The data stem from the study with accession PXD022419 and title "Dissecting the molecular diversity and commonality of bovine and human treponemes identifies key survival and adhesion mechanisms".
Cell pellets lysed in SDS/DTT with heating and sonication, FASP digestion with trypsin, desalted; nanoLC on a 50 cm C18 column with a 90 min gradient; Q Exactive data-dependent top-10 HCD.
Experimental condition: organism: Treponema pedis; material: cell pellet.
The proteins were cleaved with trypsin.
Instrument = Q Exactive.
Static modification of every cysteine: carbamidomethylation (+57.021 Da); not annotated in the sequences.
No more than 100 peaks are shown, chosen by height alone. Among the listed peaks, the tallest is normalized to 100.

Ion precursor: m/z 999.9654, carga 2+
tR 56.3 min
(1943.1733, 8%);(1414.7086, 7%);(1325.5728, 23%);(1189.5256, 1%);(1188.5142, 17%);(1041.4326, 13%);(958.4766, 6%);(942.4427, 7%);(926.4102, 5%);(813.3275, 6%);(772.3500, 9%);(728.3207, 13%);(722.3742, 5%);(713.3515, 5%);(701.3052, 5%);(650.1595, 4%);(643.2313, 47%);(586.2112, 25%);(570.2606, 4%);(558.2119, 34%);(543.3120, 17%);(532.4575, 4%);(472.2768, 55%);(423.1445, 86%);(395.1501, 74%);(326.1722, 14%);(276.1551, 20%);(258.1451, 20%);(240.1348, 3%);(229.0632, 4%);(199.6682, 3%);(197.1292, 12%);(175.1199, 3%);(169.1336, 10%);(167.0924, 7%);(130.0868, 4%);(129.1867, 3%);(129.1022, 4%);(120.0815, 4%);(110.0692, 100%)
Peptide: MN(-nh3)GHYGLGIDFHMAPVEK
Chance of being right: 75%
Other contenders: none in contention
Observed mass: 1997.916 Da
Identified fragments: 110.0692 imm(H), 120.0815 imm(F), 129.1022 y1-H2O, 130.0868 y1-NH3, 169.1336 PV-CO internal, 197.1292 PV internal, 229.0632 b2, 258.1451 y2-H2O, 276.1551 y2, 326.1722 PVE internal, 395.1501 a4, 423.1445 b4, 472.2768 y4, 543.3120 y5, 558.2119 a5, 586.2112 b5, 643.2313 b6, 813.3275 b8, 926.4102 b9, 958.4766 y8, 1041.4326 b10, 1188.5142 b11, 1189.5256 b11 13C, 1325.5728 b12